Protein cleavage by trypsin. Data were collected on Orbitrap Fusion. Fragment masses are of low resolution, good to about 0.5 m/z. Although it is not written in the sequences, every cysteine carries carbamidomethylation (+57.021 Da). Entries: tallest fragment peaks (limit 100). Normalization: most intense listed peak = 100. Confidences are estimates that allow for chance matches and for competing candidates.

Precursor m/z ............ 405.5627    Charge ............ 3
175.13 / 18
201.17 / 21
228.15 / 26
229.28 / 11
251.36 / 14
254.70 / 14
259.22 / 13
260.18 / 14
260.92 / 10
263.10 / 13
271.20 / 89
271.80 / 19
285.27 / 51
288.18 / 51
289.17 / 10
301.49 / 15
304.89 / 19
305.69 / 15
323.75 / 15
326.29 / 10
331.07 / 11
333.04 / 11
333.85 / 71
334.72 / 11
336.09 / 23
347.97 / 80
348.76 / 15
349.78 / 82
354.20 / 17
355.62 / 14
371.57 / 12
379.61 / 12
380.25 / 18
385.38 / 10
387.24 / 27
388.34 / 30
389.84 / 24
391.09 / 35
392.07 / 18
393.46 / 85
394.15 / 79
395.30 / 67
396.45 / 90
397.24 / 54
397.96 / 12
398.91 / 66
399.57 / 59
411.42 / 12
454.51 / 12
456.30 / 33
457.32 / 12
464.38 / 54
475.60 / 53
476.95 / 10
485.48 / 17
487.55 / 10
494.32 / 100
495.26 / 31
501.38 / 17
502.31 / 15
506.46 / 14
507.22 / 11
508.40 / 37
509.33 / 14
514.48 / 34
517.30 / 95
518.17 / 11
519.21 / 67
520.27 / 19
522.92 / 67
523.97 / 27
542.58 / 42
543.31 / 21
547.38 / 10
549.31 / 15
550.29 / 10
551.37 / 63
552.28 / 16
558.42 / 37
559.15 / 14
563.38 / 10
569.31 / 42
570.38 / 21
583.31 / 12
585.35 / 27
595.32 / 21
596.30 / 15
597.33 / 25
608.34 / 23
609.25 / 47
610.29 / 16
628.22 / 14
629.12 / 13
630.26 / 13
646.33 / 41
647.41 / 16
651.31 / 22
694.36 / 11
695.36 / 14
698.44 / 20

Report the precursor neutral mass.
1213.666 Da; that is (m/z − 1.00728) times 3.

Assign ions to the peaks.
m/z 175.13: y1
m/z 288.18: y2
m/z 517.30: y4
m/z 646.33: y5
m/z 323.75: y5++
m/z 380.25: y6++
m/z 494.32: y8++
m/z 558.42: y9++
m/z 228.15: b2
m/z 456.30: b4
m/z 569.31: b5
m/z 285.27: b5++
m/z 698.44: b6
m/z 349.78: b6++
m/z 464.38: b8++
m/z 399.57: p-H2O+++
m/z 457.32: b4 iso1
m/z 518.17: y4 iso1
m/z 570.38: b5 iso1
m/z 647.41: y5 iso1

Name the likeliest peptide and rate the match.
VKDIIENDIR (prob. 99%)

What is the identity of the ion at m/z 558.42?
Peak m/z 558.42 -> y9++: the last 9 residues (KDIIENDIR), charge 2+.

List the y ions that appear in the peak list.
y1, y2, y4, y5, y6, y8 and y9.

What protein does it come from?
Uncharacterized protein (KP509_35G055700, A0A8T2QH82), residues 85 to 94.

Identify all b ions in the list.
b2, b4, b5, b6 and b8.